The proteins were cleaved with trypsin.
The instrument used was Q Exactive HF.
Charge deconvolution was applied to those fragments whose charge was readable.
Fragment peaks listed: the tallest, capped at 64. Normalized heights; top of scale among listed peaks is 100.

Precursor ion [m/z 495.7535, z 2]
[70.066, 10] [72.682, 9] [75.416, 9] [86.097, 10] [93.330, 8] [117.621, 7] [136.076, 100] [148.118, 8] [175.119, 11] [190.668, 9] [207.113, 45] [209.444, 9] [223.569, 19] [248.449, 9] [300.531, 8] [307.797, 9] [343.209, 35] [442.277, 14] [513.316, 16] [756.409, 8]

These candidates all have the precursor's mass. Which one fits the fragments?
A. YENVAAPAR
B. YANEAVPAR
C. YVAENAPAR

Choice B, YANEAVPAR.

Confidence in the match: confident
What each peak is: 70.07 = imm(P); 136.08 = imm(Y); 175.12 = y1; 207.11 = a2; 343.21 = y3; 442.28 = y4; 513.32 = y5; 756.41 = y7